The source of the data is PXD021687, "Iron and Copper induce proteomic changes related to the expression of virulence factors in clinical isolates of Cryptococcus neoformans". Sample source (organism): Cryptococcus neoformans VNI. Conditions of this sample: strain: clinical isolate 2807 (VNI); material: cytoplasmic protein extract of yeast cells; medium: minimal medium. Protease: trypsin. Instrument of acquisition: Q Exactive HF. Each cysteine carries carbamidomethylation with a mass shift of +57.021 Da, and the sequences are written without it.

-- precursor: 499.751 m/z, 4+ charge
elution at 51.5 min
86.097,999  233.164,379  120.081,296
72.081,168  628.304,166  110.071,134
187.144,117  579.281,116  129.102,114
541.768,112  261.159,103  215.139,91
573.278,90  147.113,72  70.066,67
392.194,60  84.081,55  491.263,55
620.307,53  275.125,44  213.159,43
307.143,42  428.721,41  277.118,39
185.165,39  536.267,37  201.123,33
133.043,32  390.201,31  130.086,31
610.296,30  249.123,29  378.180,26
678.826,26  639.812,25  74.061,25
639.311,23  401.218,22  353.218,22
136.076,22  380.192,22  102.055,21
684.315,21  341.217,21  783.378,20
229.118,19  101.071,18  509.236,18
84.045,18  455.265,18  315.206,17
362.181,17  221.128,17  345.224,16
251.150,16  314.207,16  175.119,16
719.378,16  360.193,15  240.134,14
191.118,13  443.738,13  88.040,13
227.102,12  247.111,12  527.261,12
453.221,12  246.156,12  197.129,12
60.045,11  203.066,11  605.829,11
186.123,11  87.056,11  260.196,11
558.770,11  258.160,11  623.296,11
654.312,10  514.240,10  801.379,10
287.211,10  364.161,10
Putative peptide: LFELHHHPEHVELACK
Probability: 99%
Also possible: none close
Theoretical neutral mass: 1994.9785 Da
Explained intensity: 80%
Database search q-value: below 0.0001
Protein: Alcohol dehydrogenase (NADP ) (CNAG_01896, J9VUF9)
Protein's organism: Cryptococcus neoformans
Measured neutral mass: 1994.975 Da
What each peak is: {"86.097": "Imm-L/I", "233.164": "a2", "120.081": "Imm-F", "72.081": "Imm-V", "628.304": "y15 3+", "110.071": "Imm-H", "579.281": "y14 3+", "129.102": "y1-H2O", "541.768": "y9 2+", "261.159": "b2", "147.113": "y1", "70.066": "Imm-P", "84.081": "Imm-K-NH3", "491.263": "y4", "620.307": "y5", "275.125": "internal-HH", "307.143": "y2", "428.721": "y7 2+", "277.118": "internal-FE", "536.267": "y13 3+", "201.123": "internal-VE-CO", "133.043": "Imm-C(cam)", "390.201": "b3", "130.086": "y1-NH3", "610.296": "y10 2+", "249.123": "internal-FE-CO", "378.180": "y3", "678.826": "y11 2+", "639.812": "b10 2+ isotope", "74.061": "y1 2+", "639.311": "b10 2+", "380.192": "internal-ELH", "102.055": "Imm-E", "229.118": "internal-VE", "509.236": "internal-HHHP", "84.045": "Imm-E-H2O", "362.181": "internal-ELH-H2O", "251.150": "internal-LH", "719.378": "y6", "360.193": "y6 2+", "227.102": "internal-PE", "527.261": "internal-FELH", "364.161": "internal-HPE"}